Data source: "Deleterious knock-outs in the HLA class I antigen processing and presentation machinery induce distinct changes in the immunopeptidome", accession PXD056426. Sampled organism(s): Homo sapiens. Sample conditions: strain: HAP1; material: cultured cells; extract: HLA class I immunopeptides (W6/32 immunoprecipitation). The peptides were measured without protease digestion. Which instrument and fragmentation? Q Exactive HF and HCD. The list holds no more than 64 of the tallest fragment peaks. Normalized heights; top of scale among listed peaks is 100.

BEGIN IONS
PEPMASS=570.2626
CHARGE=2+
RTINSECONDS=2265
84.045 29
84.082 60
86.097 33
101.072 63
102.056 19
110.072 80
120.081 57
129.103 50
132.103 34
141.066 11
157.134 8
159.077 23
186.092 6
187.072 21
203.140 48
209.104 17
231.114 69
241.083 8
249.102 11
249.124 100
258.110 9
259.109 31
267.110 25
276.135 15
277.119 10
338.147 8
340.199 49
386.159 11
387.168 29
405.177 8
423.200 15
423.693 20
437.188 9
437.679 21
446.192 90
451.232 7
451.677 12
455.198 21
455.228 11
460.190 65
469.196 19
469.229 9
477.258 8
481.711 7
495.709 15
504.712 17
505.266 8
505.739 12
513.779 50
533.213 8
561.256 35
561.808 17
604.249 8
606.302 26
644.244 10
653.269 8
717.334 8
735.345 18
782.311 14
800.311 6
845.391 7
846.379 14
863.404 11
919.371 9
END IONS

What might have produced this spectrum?
EFQEHEHAL
Match confidence: secure

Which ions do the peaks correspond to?
E-H2O immonium (84.045), L/I immonium (86.097), Q immonium (101.072), a1 (102.056), H immonium (110.072), F immonium (120.081), y1 (132.103), y2 (203.140), int(HA) (209.104), a2 (249.124), int(QE) (258.110), b2-H2O (259.109), int(EH) (267.110), int(FQ) (276.135), b2 (277.119), int(EHA) (338.147), y3 (340.199), b3-H2O (387.168), b3 (405.177), y7-H2O^2 (423.200), y7-NH3^2 (423.693), y4-H2O (451.232), b7-H2O^2 (460.190), b7^2 (469.196), b8-H2O^2 (495.709), b8^2 (504.712), y8^2 (505.739), int(EHEH) (533.213), precursor-H2O^2 (561.256), y5 (606.302), b5-H2O (653.269), y6-H2O (717.334), y6 (735.345), b6-H2O (782.311), y7-H2O (845.391), y7-NH3 (846.379), y7 (863.404), b7-H2O (919.371)

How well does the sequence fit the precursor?
m/z calculated: 570.2594. Resulting error: +5.5 ppm.